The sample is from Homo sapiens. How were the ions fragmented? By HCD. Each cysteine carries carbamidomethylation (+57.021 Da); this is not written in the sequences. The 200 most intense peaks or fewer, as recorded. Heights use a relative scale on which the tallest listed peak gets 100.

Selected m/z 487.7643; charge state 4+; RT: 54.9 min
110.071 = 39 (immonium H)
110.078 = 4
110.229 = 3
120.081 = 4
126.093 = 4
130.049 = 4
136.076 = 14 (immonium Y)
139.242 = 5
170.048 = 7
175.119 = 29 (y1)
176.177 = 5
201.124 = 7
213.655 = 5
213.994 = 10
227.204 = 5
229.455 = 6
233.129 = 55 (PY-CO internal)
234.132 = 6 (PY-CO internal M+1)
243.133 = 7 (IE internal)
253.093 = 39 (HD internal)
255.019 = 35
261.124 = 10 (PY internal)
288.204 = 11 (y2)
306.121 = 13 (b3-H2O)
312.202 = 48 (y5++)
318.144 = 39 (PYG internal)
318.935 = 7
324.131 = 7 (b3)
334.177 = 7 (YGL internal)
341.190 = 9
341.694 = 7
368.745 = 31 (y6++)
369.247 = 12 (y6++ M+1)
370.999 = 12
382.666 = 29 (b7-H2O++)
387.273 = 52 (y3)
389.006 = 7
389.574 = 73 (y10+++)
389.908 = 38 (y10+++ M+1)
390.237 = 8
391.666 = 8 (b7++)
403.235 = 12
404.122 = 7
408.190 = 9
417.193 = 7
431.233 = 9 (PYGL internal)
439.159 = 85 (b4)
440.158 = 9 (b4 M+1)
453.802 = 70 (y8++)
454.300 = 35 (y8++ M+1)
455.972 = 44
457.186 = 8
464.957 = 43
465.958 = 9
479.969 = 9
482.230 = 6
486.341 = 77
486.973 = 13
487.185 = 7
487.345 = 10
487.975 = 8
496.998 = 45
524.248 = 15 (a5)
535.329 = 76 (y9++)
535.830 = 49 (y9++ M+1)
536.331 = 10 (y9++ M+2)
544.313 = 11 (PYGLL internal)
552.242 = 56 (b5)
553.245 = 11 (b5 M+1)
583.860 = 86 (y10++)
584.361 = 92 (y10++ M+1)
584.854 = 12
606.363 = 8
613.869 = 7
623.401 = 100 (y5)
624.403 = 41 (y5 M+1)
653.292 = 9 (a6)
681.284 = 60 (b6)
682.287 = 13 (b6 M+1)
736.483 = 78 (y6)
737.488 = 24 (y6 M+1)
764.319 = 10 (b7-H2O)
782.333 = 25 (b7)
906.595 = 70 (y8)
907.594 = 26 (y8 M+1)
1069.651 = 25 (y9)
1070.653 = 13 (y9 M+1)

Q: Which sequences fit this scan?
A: {"GEHDIETPYGLLHVVIR": "almost certain, 99%"}

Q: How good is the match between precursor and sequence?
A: Error +3.4 ppm vs. calculated m/z 487.7626.